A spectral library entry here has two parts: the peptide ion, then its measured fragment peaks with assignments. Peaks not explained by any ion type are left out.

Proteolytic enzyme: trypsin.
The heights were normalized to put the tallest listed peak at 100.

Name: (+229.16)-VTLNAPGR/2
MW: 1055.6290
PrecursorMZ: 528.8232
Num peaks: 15
112.087 15 imm. R-NH3
158.092 19 y1-NH3
175.119 53 y1
215.114 9 y2-NH3
230.170 100 intact tag
301.244 23 a1
312.166 36 y3-NH3
329.195 19 y3
329.239 19 b1
430.286 20 b2
543.368 10 b3
629.417 12 a4
657.411 36 b4
728.401 19 y7
728.454 15 b5
Estimated confidence: very high, 99%

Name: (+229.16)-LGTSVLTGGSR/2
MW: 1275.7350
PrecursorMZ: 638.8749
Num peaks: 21
112.087 6 imm. R-NH3
158.092 12 y1-NH3
175.119 23 y1
230.170 100 intact tag
245.124 6 y2-NH3
302.145 6 y3-NH3
315.259 20 a1
343.254 17 b1
359.167 9 y4-NH3
400.275 10 b2
473.329 9 a3
570.343 8 b4-H2O
573.298 11 y6-NH3
588.361 40 b4
590.324 7 y6
629.869 11 precursor-H2O++
659.429 10 a5
687.423 30 b5
776.427 7 y8
800.507 18 b6
934.494 24 y10
Estimated confidence: very high, 99%